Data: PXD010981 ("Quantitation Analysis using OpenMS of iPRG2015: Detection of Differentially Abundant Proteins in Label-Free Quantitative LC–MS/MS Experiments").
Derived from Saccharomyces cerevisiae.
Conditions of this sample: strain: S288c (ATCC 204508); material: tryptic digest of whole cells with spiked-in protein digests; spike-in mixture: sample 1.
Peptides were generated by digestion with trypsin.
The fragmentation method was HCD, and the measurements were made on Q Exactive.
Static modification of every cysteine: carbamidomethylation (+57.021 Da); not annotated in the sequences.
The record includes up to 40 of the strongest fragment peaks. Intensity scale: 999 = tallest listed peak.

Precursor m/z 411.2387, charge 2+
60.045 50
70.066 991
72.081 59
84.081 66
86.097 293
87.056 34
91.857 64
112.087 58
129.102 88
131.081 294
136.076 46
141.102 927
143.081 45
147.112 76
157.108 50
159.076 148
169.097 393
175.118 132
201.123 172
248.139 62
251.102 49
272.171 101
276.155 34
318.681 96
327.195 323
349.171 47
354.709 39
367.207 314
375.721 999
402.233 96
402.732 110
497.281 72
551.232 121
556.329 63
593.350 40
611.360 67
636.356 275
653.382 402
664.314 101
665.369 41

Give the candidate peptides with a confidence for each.
APPQRPR (99%)

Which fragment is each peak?
175.118 (y1); 272.171 (y2); 556.329 (y4); 653.382 (y5); 327.195 (y5++); 375.721 (y6++); 169.097 (b2); 157.108 (y1-H2O); 636.356 (y5-NH3); 318.681 (y5-NH3++); 367.207 (y6-NH3++); 248.139 (b3-H2O); 141.102 (a2); 402.233 (precursor-H2O++); 70.066 (imm P); 112.087 (imm R-NH3)

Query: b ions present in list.
b2.